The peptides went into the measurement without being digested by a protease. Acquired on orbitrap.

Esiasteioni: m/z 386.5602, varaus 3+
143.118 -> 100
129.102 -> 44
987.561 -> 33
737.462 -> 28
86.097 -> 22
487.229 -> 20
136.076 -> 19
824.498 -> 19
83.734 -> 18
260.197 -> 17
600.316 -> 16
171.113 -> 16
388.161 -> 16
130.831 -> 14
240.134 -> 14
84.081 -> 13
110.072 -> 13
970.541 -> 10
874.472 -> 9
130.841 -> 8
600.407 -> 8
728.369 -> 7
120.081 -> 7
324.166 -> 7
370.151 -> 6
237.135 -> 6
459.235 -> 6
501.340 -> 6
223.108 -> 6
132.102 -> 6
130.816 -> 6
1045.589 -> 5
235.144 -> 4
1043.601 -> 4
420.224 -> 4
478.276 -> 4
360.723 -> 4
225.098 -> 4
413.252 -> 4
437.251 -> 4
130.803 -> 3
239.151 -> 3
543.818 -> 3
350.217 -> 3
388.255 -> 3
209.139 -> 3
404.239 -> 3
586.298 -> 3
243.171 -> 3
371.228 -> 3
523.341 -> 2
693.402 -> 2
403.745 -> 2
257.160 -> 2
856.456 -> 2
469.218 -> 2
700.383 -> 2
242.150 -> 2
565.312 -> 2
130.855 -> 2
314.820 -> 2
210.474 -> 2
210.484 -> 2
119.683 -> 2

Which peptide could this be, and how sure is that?
AVYSHVIQKL
Conf.: high
Alternatives: n/a

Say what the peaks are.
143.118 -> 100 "a2"
129.102 -> 44 "unassigned"
987.561 -> 33 "y8"
737.462 -> 28 "y6"
86.097 -> 22 "immonium L/I"
487.229 -> 20 "internal-VYSH"
136.076 -> 19 "immonium Y"
824.498 -> 19 "y7"
83.734 -> 18 "unassigned"
260.197 -> 17 "y2"
600.316 -> 16 "unassigned"
171.113 -> 16 "b2"
388.161 -> 16 "internal-YSH"
130.831 -> 14 "unassigned"
240.134 -> 14 "unassigned"
84.081 -> 13 "immonium K-NH3"
110.072 -> 13 "immonium H"
970.541 -> 10 "y8-NH3"
874.472 -> 9 "unassigned"
130.841 -> 8 "unassigned"
600.407 -> 8 "y5"
728.369 -> 7 "unassigned"
120.081 -> 7 "unassigned"
324.166 -> 7 "internal-SHV"
370.151 -> 6 "internal-YSH-H2O"
237.135 -> 6 "internal-HV"
459.235 -> 6 "unassigned"
501.340 -> 6 "y4"
223.108 -> 6 "unassigned"
132.102 -> 6 "y1"
130.816 -> 6 "unassigned"
1045.589 -> 5 "unassigned"
235.144 -> 4 "unassigned"
1043.601 -> 4 "unassigned"
420.224 -> 4 "unassigned"
478.276 -> 4 "internal-HVIQ"
360.723 -> 4 "y6-NH3²⁺"
225.098 -> 4 "internal-SH"
413.252 -> 4 "unassigned"
437.251 -> 4 "internal-SHVI"
130.803 -> 3 "unassigned"
239.151 -> 3 "unassigned"
543.818 -> 3 "y9²⁺"
350.217 -> 3 "internal-HVI"
388.255 -> 3 "y3"
209.139 -> 3 "internal-HV-CO"
404.239 -> 3 "y7-NH3²⁺"
586.298 -> 3 "unassigned"
243.171 -> 3 "y2-NH3"
371.228 -> 3 "y3-NH3"
523.341 -> 2 "unassigned"
693.402 -> 2 "unassigned"
403.745 -> 2 "y7-H2O²⁺"
257.160 -> 2 "internal-QK"
856.456 -> 2 "unassigned"
469.218 -> 2 "unassigned"
700.383 -> 2 "unassigned"
242.150 -> 2 "internal-IQ"
565.312 -> 2 "unassigned"
130.855 -> 2 "unassigned"
314.820 -> 2 "unassigned"
210.474 -> 2 "unassigned"
210.484 -> 2 "unassigned"
119.683 -> 2 "unassigned"

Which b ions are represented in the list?
b2.

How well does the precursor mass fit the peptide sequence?
That is an error of -1.4 ppm, since the calculated m/z is 386.5608.